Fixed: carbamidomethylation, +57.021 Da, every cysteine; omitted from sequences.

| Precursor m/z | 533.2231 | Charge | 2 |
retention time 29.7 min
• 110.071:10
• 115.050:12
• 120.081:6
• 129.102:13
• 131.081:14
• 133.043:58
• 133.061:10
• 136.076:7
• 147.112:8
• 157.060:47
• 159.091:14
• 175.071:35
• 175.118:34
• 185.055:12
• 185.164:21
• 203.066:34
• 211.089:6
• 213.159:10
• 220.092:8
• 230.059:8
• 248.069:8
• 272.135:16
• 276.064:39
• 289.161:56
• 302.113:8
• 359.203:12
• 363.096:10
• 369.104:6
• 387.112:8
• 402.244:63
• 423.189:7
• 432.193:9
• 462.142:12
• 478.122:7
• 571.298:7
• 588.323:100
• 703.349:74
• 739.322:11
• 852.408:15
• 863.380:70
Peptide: SDCDWINR
Confidence: near certain
Elemental formula: C43H64N14O16S
Calculated monoisotopic mass: 1064.4345 Da
Error: -2.7 ppm
Bonds covered: 6 of 7
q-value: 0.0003
Source protein: Uncharacterized protein LOC116305581 (LOC116305581, A0A6P8J0A0)
Position in protein: 140-147
Measured neutral mass: 1064.432 Da
Order taken from the database: S1-D2
Peaks accounted for:
• 110.071:10 = ?
• 115.050:12 = ?
• 120.081:6 = ?
• 129.102:13 = ?
• 131.081:14 = ?
• 133.043:58 = imm. C(cam)
• 133.061:10 = ?
• 136.076:7 = ?
• 147.112:8 = ?
• 157.060:47 = ?
• 159.091:14 = imm. W
• 175.071:35 = a2
• 175.118:34 = y1
• 185.055:12 = b2-H2O
• 185.164:21 = ?
• 203.066:34 = b2
• 211.089:6 = ?
• 213.159:10 = ?
• 220.092:8 = ?
• 230.059:8 = ?
• 248.069:8 = int DC-CO
• 272.135:16 = y2-NH3
• 276.064:39 = int DC
• 289.161:56 = y2
• 302.113:8 = int DW
• 359.203:12 = ?
• 363.096:10 = b3
• 369.104:6 = ?
• 387.112:8 = ?
• 402.244:63 = y3
• 423.189:7 = y6-H2O²⁺
• 432.193:9 = y6²⁺
• 462.142:12 = int CDW
• 478.122:7 = b4
• 571.298:7 = y4-NH3
• 588.323:100 = y4
• 703.349:74 = y5
• 739.322:11 = ?
• 852.408:15 = ?
• 863.380:70 = y6

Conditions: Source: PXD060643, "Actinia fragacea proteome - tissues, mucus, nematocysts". This one is from Actinia fragacea. Conditions of this sample: extract: SDT buffer protein extract, trypsin digest. The sample was digested using trypsin. Measured on Q Exactive HF (HCD).